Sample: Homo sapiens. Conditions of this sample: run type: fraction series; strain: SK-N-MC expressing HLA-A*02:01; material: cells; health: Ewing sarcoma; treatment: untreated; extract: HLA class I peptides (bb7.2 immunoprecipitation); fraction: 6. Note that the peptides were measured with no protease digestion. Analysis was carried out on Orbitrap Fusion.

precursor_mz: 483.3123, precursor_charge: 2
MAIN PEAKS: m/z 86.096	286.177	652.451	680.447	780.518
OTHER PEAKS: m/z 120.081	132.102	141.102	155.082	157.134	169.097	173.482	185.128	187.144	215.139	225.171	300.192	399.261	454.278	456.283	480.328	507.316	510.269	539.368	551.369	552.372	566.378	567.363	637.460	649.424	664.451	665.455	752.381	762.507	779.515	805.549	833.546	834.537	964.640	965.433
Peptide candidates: {"RLPSILPGL": "high, 99%"}
Formula: C45H80N12O11
Calculated monoisotopic mass: 964.6070 Da
Precursor error: +3.2 ppm
Explained intensity: 57%
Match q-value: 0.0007
Source protein: DENN domain-containing protein 4B (DENND4B, O75064)
Precursor neutral mass: 964.610 Da
Stretches of unproven order: R1-S4, P7-G8
Ion assignments: 680.447 = b6, 286.177 = y3, 86.096 = imm L/I, 652.451 = a6, 567.363 = b5, 539.368 = a5, 132.102 = y1, 155.082 = PG internal, 454.278 = b4, 399.261 = y4
Probable co-eluting peptide: ALPRLLPAL/2 at m/z 482.32, with 185.128 = b2, 300.192 = y3, 551.369 = b5, 664.451 = b6, 779.515 = y7